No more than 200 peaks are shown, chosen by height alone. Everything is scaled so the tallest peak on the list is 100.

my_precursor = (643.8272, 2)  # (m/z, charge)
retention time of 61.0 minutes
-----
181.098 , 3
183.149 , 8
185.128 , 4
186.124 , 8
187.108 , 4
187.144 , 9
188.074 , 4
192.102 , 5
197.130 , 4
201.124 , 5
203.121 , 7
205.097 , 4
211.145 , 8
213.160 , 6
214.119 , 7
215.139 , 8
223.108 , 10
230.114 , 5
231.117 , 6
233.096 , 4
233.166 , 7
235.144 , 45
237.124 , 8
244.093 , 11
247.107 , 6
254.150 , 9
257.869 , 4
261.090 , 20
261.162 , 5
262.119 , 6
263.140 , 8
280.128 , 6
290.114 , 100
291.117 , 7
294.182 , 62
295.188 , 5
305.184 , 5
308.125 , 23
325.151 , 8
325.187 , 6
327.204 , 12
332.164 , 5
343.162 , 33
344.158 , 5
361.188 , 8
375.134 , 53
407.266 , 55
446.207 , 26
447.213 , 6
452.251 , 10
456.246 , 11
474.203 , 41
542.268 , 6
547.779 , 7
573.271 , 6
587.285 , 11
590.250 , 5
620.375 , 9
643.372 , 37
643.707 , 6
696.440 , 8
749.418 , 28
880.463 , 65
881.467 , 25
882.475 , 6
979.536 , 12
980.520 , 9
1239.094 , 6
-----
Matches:
1) GSYVMENVLFK: confident, 99%
Modified residues: none; Calculated monoisotopic mass: 1285.6377 Da; Precursor neutral mass: 1285.640 Da; Specificity: one end was not made by the enzyme
Annotation: 186.124 is internal-NV-CO, 203.121 is internal-VM-CO, 213.160 is internal-VL, 214.119 is internal-NV, 231.117 is internal-VM, 233.096 is internal-ME-CO, 233.166 is internal-LF-CO, 235.144 is internal-YV-CO, 244.093 is internal-EN, 261.090 is internal-ME, 261.162 is internal-LF, 263.140 is internal-YV, 280.128 is a(3), 290.114 is b(3)-H2O, 291.117 is b(3)-H2O isotope, 294.182 is y(2), 295.188 is y(2) isotope, 308.125 is b(3), 325.151 is internal-ENV-H2O, 327.204 is internal-NVL, 343.162 is internal-ENV, 375.134 is internal-MEN, 407.266 is y(3), 456.246 is internal-ENVL, 474.203 is internal-VMEN, 620.375 is y(5), 749.418 is y(6), 880.463 is y(7), 881.467 is y(7) isotope, 882.475 is y(7) 2nd isotope, 979.536 is y(8)

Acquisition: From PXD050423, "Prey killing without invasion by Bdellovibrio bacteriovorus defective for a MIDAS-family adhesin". Experimental condition: organism: Escherichia coli prey with Bdellovibrio bacteriovorus predator; strain: B. bacteriovorus HD100 Δbd0875 on E. coli S17-1; material: empty bdelloplasts enriched by Percoll gradient; genotype: predator deletion of bd0875 (MIDAS adhesin). Digestion was done with trypsin. Instrument: Q Exactive, HCD.